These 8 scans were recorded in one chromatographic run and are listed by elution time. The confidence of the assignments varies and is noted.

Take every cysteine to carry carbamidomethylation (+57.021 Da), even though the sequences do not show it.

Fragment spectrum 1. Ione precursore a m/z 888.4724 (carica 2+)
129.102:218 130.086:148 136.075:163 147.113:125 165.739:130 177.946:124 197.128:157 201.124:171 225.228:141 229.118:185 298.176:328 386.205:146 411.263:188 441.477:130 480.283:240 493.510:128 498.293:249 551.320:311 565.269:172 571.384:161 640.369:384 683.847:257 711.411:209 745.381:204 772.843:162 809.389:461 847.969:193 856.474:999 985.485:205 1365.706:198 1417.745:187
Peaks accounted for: 147.113 y1 | 565.269 y5 | 809.389 y7 | 1365.706 y13 | 197.128 b2 | 298.176 b3 | 411.263 b4 | 498.293 b5 | 640.369 b7 | 711.411 b8 | 129.102 y1-H2O | 130.086 y1-NH3 | 480.283 b5-H2O | 551.320 b6-H2O | 683.847 b14-NH3²⁺ | 856.474 precursor-CH4SO²⁺ | 201.124 LS internal
Proposed peptide: [+26.0157]-IGTLSAAAQKPFGDM[+15.9949]VK [85%]; or [+26.0157]-IGTLSAAAQKP[+15.9949]FGDMVK [5%]
Protein: Uncharacterized protein (WBGene00098367, A0A2A6C6W1); Position in protein: 1776-1792; Measured neutral mass: 1774.930 Da

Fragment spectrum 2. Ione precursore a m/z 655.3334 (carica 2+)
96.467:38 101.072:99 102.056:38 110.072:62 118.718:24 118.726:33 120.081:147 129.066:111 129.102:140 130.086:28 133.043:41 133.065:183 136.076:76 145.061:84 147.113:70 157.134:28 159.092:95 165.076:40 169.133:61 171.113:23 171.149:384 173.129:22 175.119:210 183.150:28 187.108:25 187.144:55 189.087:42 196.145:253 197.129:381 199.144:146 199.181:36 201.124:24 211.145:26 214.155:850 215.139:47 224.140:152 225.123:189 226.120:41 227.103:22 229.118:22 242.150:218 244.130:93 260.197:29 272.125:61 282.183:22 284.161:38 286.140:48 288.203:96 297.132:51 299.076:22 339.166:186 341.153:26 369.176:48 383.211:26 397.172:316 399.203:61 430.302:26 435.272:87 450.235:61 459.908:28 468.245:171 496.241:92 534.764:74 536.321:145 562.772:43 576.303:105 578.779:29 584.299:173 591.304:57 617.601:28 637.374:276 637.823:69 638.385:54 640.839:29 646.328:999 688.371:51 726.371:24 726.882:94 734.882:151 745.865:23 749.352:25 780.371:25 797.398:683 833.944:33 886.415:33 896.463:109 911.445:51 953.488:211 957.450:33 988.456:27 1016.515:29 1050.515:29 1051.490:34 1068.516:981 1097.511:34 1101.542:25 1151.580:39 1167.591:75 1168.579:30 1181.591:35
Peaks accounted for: 175.119 y1 | 288.203 y2 | 435.272 y3 | 536.321 y4 | 637.374 y5 | 797.398 y6 | 399.203 y6²⁺ | 896.463 y7 | 953.488 y8 | 1068.516 y9 | 534.764 y9²⁺ | 1181.591 y10 | 591.304 y10²⁺ | 242.150 b2 | 780.371 y6-NH3 | 468.245 y8-H2O²⁺ | 1050.515 y9-H2O | 1051.490 y9-NH3 | 224.140 b2-H2O | 225.123 b2-NH3 | 339.166 b3-H2O | 397.172 b4-NH3 | 496.241 b5-NH3 | 101.072 a1 | 214.155 a2 | 646.328 precursor-H2O²⁺ | 201.124 IN[+0.9840]-CO internal | 229.118 IN[+0.9840] internal | 272.125 N[+0.9840]GV internal | 286.140 IN[+0.9840]G internal | 120.081 Imm-F | 133.043 Imm-C(cam)
Proposed peptide: QIN[+0.9840]GVCTTFLR [99%]
Molecular formula: C56H92N16O18S; Protein: NADPH--cytochrome P450 reductase (WBGene00205847, A0A2A6BPH5); Position in protein: 480-490; Measured neutral mass: 1308.652 Da

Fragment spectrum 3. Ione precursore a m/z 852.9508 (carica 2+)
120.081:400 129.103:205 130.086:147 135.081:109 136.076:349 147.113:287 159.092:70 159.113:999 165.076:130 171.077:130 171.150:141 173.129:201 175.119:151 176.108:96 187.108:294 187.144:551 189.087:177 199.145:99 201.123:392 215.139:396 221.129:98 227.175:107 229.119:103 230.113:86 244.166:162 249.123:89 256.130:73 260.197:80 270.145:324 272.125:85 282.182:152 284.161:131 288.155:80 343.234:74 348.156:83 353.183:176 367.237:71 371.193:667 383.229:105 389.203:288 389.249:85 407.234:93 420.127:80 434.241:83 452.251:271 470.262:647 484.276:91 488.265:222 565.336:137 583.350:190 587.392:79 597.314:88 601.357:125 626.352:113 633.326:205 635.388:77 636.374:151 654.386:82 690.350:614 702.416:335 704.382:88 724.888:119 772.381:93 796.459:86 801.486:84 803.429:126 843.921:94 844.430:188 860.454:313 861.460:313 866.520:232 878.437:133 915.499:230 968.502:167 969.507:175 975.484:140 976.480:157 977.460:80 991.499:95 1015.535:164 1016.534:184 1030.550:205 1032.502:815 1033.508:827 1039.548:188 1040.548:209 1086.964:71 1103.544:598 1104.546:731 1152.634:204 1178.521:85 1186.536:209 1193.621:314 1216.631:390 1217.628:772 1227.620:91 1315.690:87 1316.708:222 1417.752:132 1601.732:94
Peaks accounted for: 147.113 y1 | 260.197 y2 | 407.234 y3 | 633.326 y5 | 690.350 y6 | 803.429 y7 | 860.454 y8 | 975.484 y9 | 1032.502 y10 | 1103.544 y11 | 1216.631 y12 | 1315.690 y13 | 189.087 b2 | 288.155 b3 | 389.203 b4 | 488.265 b5 | 601.357 b6 | 129.103 y1-H2O | 130.086 y1-NH3 | 343.234 y3-CH4SO | 626.352 y6-CH4SO | 796.459 y8-CH4SO | 968.502 y10-CH4SO | 1039.548 y11-CH4SO | 1152.634 y12-CH4SO | 171.077 b2-H2O | 270.145 b3-H2O | 371.193 b4-H2O | 470.262 b5-H2O | 583.350 b6-H2O | 654.386 b7-H2O | 861.460 y8 M+1 | 969.507 y10-CH4SO M+1 | 976.480 y9 M+1 | 1033.508 y10 M+1 | 1040.548 y11-CH4SO M+1 | 1104.546 y11 M+1 | 1217.628 y12 M+1
Proposed peptide: STVTVLAGDGIGPEM[+15.9949]LK at M+1 [95%]
Molecular formula: C73H126N18O26S; Protein: Isocitrate dehydrogenase [NAD] subunit, mitochondrial (WBGene00098570, A0A2A6BXZ8); Position in protein: 54-70; Measured neutral mass: 1703.887 Da (M+1 peak)

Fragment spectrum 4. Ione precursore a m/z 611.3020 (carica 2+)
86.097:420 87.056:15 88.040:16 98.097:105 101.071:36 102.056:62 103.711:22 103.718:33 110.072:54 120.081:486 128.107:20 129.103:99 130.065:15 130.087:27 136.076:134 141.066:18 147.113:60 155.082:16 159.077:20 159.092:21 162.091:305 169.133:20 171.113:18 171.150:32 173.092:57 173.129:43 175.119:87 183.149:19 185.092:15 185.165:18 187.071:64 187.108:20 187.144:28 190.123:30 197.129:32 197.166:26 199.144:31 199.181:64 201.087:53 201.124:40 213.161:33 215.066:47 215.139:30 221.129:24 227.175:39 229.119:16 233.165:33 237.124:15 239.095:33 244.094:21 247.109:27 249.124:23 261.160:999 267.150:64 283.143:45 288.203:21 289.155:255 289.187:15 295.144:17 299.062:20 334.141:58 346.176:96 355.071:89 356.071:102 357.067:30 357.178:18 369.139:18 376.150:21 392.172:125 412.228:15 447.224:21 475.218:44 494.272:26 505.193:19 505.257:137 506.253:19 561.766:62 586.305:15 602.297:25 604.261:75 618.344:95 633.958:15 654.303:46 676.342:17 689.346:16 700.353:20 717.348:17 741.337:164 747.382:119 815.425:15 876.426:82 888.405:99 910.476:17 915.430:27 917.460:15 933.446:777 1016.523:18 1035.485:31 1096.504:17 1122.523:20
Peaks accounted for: 175.119 y1 | 392.172 y3 | 505.257 y4 | 618.344 y5 | 747.382 y6 | 876.426 y7 | 933.446 y8 | 1096.504 y9 | 289.155 b2 | 346.176 b3 | 475.218 b4 | 604.261 b5 | 717.348 b6 | 915.430 y8-H2O | 98.097 a1 | 261.160 a2 | 447.224 a4 | 689.346 a6 | 602.297 precursor-H2O²⁺ | 159.077 GE-CO internal | 171.113 LG internal | 187.071 GE internal | 199.181 IL-CO internal | 227.175 IL internal | 86.097 Imm-L/I | 102.056 Imm-E | 136.076 Imm-Y
Proposed peptide: [+26.0157]-VYGEEILGCR [60%]
Measured neutral mass: 1220.589 Da

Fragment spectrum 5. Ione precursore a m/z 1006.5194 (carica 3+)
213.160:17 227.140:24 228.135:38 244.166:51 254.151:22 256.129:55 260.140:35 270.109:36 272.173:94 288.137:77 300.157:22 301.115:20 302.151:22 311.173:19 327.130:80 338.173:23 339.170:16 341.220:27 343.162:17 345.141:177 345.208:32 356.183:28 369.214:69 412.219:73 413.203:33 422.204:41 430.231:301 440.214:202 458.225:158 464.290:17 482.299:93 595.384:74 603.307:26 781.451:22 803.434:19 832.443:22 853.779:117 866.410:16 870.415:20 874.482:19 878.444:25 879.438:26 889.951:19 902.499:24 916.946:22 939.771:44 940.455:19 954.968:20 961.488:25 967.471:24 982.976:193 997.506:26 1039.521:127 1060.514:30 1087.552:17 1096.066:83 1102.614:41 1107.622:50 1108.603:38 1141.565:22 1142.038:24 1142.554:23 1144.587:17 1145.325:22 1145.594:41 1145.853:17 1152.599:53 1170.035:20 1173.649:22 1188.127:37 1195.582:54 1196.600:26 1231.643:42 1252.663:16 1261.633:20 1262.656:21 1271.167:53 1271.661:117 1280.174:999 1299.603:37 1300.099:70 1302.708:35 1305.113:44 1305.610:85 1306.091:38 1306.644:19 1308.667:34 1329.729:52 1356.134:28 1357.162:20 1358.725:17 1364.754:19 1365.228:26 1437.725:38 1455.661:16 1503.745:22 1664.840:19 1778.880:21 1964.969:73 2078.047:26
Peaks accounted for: 244.166 y2 | 345.208 y3 | 603.307 y5 | 302.151 y5²⁺ | 832.443 y7 | 961.488 y8 | 1195.582 y10 | 1308.667 y11 | 1437.725 y12 | 1664.840 y14 | 1778.880 y15 | 889.951 y15²⁺ | 1964.969 y17 | 982.976 y17²⁺ | 2078.047 y18 | 1039.521 y18²⁺ | 1096.066 y19²⁺ | 1152.599 y20²⁺ | 1188.127 y21²⁺ | 1231.643 y22²⁺ | 1280.174 y23²⁺ | 1365.228 y25²⁺ | 345.141 b4 | 458.225 b5 | 227.140 y2-NH3 | 1087.552 y19-NH3²⁺ | 1271.167 y23-H2O²⁺ | 1271.661 y23-NH3²⁺ | 270.109 b3-H2O | 327.130 b4-H2O | 440.214 b5-H2O | 430.231 a5 | 228.135 NL internal | 256.129 PSA internal | 300.157 EGI internal | 301.115 GEN internal | 369.214 IPSA internal | 482.299 PSALL internal | 595.384 PSALLI internal
Proposed peptide: GTEGIPSALLIGENNLEISFEKTEETPK at M+1 [99%]
Molecular formula: C132H214N32O48; Protein: Uncharacterized protein (WBGene00093366, A0A2A6BXI2); Position in protein: 1061-1088; Measured neutral mass: 3016.536 Da (M+1 peak)

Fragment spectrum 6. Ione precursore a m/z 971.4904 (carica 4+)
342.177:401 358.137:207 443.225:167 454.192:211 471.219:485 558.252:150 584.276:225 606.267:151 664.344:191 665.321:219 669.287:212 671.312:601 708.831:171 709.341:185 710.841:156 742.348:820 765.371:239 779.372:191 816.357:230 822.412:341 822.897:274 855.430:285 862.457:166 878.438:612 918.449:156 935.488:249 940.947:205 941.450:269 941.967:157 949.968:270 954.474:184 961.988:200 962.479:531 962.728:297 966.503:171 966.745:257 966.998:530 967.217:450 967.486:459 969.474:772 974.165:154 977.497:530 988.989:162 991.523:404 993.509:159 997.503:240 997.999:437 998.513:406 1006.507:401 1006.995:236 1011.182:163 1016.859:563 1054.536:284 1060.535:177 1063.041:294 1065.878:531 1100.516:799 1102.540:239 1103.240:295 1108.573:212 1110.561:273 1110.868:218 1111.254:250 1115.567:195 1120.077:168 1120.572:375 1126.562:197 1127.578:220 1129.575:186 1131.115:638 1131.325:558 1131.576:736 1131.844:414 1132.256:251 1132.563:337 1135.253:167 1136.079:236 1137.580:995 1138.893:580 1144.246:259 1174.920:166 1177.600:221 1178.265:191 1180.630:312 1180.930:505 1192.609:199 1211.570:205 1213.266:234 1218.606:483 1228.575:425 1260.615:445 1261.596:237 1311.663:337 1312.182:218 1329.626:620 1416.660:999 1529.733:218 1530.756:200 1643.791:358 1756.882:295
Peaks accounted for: 584.276 y5 | 671.312 y6 | 742.348 y7 | 855.430 y8 | 969.474 y9 | 1100.516 y10 | 1228.575 y11 | 1329.626 y12 | 665.321 y12²⁺ | 1416.660 y13 | 708.831 y13²⁺ | 1529.733 y14 | 765.371 y14²⁺ | 1643.791 y15 | 1756.882 y16 | 935.488 y17²⁺ | 1136.079 y21²⁺ | 1192.609 y22²⁺ | 1311.663 y24²⁺ | 974.165 y27³⁺ | 1016.859 y29³⁺ | 1065.878 y30³⁺ | 1108.573 y31³⁺ | 1137.580 y32³⁺ | 1218.606 y34³⁺ | 342.177 b3 | 471.219 b4 | 558.252 b5 | 949.968 b18²⁺ | 1006.507 b19²⁺ | 1063.041 b20²⁺ | 1211.570 y11-NH3 | 606.267 y11-NH3²⁺ | 1127.578 y21-NH3²⁺ | 454.192 b4-NH3 | 669.287 b6-NH3 | 816.357 b7-NH3 | 940.947 b18-H2O²⁺ | 941.450 b18-NH3²⁺ | 997.503 b19-H2O²⁺ | 997.999 b19-NH3²⁺ | 1054.536 b20-NH3²⁺ | 1110.561 b21-H2O²⁺ | 443.225 a4 | 966.503 precursor-H2O⁴⁺ | 966.745 precursor-NH3⁴⁺ | 358.137 NNE internal | 966.998 precursor-NH3⁴⁺ M+1
Proposed peptide: LNNESQFGAAVQHTLSNSLILNLSTQMNLASNEGHK at M+2 [98%]
Molecular formula: C164H266N50O57S; Protein: Vdac-1 (WBGene00091110, A0A2A6BH84); Position in protein: 297-332; Measured neutral mass: 3881.932 Da (M+2 peak)

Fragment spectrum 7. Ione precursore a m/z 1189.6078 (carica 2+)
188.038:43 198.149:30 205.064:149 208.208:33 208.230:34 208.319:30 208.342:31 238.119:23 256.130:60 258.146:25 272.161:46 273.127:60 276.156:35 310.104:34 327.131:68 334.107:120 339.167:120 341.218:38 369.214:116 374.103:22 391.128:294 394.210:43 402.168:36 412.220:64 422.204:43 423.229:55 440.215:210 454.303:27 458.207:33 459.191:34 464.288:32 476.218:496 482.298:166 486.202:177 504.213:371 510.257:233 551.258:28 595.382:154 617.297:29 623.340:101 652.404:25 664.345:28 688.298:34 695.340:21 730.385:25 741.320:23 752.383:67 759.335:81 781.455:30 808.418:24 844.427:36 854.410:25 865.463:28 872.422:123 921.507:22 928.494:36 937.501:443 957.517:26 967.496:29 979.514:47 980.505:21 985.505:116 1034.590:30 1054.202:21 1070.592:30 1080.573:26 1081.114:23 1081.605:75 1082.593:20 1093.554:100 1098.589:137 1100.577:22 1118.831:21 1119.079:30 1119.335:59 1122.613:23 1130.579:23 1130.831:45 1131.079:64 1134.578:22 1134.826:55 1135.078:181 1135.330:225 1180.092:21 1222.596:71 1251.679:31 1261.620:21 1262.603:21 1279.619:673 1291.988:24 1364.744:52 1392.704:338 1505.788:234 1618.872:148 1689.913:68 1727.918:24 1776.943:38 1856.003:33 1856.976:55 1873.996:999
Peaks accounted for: 276.156 y2 | 423.229 y3 | 510.257 y4 | 623.340 y5 | 752.383 y6 | 865.463 y7 | 979.514 y8 | 1093.554 y9 | 1222.596 y10 | 1279.619 y11 | 1392.704 y12 | 1505.788 y13 | 1618.872 y14 | 1689.913 y15 | 1776.943 y16 | 1873.996 y17 | 937.501 y17²⁺ | 205.064 b2 | 334.107 b3 | 391.128 b4 | 504.213 b5 | 688.298 b7 | 759.335 b8 | 872.422 b9 | 985.505 b10 | 1098.589 b11 | 258.146 y2-H2O | 1262.603 y11-NH3 | 1856.976 y17-NH3 | 928.494 y17-H2O²⁺ | 327.131 b4-CH4SO | 440.215 b5-CH4SO | 486.202 b5-H2O | 695.340 b8-CH4SO | 741.320 b8-H2O | 808.418 b9-CH4SO | 854.410 b9-H2O | 921.507 b10-CH4SO | 967.496 b10-H2O | 1034.590 b11-CH4SO | 1080.573 b11-H2O | 476.218 a5 | 844.427 a9 | 1070.592 a11 | 1180.092 precursor-H2O²⁺ | 238.119 PSA-H2O internal | 256.130 PSA internal | 272.161 SAL internal | 369.214 IPSA internal | 482.298 PSALL internal | 595.382 PSALLI internal
Proposed peptide: GM[+15.9949]EGIPSALLIGENNLEISFEK at M+1 [99%]
Molecular formula: C104H169N25O36S; Measured neutral mass: 2377.201 Da (M+1 peak)

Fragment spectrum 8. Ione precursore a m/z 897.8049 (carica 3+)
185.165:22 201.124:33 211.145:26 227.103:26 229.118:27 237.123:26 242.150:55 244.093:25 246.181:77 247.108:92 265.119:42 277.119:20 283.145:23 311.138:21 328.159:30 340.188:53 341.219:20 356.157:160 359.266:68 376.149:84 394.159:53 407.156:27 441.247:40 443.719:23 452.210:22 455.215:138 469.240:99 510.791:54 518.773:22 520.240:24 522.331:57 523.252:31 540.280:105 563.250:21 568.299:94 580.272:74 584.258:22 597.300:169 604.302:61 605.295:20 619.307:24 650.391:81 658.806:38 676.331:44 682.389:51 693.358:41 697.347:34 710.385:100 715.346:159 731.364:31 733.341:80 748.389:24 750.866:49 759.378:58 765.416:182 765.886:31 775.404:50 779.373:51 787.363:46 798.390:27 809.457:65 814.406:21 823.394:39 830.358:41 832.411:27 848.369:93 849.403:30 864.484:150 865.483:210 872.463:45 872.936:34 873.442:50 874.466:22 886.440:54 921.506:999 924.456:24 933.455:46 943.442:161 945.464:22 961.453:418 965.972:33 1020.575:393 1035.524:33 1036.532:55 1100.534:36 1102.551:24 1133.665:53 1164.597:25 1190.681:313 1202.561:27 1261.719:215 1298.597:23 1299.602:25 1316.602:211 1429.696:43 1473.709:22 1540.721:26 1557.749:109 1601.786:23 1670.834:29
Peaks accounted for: 246.181 y2 | 359.266 y3 | 522.331 y4 | 650.391 y5 | 765.416 y6 | 864.484 y7 | 921.506 y8 | 1020.575 y9 | 510.791 y9²⁺ | 1133.665 y10 | 1190.681 y11 | 1261.719 y12 | 865.483 y17²⁺ | 265.119 b2 | 394.159 b3 | 604.302 b5 | 733.341 b6 | 848.369 b7 | 961.453 b8 | 1202.561 b11 | 1316.602 b12 | 1429.696 b13 | 1557.749 b15 | 1670.834 b16 | 748.389 y6-NH3 | 247.108 b2-H2O | 376.149 b3-H2O | 830.358 b7-H2O | 943.442 b8-H2O | 1298.597 b12-H2O | 1540.721 b15-NH3 | 237.123 a2 | 933.455 a8 | 201.124 DI-CO internal | 211.145 PI internal | 227.103 EP internal | 229.118 DI internal | 242.150 IAG internal | 244.093 DQ internal | 340.188 EPI internal | 341.219 AGLV internal | 356.157 PSGN internal | 407.156 DQY internal | 455.215 PIED internal | 469.240 PSGNI internal | 520.240 DQYL internal | 540.280 PSGNIA internal | 568.299 PIEDI internal | 1299.602 b12-H2O M+1
Proposed peptide: YTEPIEDIPSGNIAGLVGVDQYLVK at M+1 [99%]
Molecular formula: C122H192N28O40; Protein: Pyruvate kinase (WBGene00108891, A0A2A6BV53); Position in protein: 451-475; Measured neutral mass: 2690.393 Da (M+1 peak)

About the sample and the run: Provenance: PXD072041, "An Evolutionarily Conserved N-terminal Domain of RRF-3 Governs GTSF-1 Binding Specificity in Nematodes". Species in the dataset: Caenorhabditis briggsae and Pristionchus pacificus. Digestion of the proteins employed trypsin. These are HCD spectra acquired on Q Exactive Plus.